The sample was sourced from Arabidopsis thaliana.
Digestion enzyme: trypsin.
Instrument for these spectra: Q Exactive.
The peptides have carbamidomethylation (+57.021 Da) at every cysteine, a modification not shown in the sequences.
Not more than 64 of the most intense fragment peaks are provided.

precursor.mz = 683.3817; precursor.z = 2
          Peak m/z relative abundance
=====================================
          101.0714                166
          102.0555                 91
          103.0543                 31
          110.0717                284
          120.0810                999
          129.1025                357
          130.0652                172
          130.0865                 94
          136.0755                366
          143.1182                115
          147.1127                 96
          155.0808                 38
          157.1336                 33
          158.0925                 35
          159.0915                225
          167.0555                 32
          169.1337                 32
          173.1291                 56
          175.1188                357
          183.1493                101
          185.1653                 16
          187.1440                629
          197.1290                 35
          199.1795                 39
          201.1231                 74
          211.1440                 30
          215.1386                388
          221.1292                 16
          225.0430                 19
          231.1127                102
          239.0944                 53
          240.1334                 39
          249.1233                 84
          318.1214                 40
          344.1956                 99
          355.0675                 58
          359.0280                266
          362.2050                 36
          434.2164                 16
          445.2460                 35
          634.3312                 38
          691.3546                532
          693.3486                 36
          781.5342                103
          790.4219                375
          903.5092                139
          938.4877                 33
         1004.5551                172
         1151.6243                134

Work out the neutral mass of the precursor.
M = (m/z − 1.00728) × 2 = 1364.749 Da.

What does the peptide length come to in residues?
The peptide has 12 residues.

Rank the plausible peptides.
TLFTLVGSIVCR, very high, 99%

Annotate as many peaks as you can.
120.08 → immonium F
158.09 → y1-NH3
173.13 → SI-CO internal
175.12 → y1
187.14 → a2
197.13 → b2-H2O
201.12 → SI internal
215.14 → b2
221.13 → FT-CO internal
231.11 → FT-H2O internal
249.12 → FT internal
318.12 → y2-NH3
344.20 → b3-H2O
362.21 → b3
434.22 → y3
445.25 → b4-H2O
634.33 → y5
691.35 → y6
790.42 → y7
903.51 → y8
1004.56 → y9
1151.62 → y10

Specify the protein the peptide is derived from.
Cytochrome P450 71B28 (CYP71B28, Q9SAE3), residues 170 to 181 (shared; other genes: 5).